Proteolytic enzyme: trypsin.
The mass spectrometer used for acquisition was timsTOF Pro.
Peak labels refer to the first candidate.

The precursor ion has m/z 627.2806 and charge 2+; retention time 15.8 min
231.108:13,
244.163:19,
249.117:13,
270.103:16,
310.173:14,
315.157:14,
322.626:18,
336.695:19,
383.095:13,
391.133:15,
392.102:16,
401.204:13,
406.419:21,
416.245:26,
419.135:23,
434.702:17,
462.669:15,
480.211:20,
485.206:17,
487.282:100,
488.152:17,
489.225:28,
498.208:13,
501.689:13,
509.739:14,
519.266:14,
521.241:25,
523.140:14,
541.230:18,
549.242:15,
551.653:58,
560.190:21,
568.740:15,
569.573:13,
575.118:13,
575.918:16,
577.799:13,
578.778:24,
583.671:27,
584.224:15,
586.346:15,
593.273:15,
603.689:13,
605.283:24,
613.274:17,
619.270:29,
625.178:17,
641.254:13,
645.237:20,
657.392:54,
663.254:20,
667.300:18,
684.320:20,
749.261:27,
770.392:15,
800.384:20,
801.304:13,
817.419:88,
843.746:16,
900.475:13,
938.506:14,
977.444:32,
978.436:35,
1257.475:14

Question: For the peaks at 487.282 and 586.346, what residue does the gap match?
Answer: The gap is 99.064, which matches valine (V), residue mass 99.068.

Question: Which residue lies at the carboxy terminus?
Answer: Lysine, i.e. K.

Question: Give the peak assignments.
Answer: 244.163 = y2 +PK, 416.245 = y4 +TA, 487.282 = y5 +A, 586.346 = y6 +V, 657.392 = y7 +A, 817.419 = y8 +C[Carbamidomethyl], 977.444 = y9 +C[Carbamidomethyl], 489.225 = y9^2, 800.384 = y8-NH3, 419.135 = b3-H2O, 749.261 = b6-H2O, 249.117 = a2, 392.102 = internal-C[Carbamidomethyl]C[Carbamidomethyl]A

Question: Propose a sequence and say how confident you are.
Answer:
1) EFC[Carbamidomethyl]C[Carbamidomethyl]AVATAPK (very high)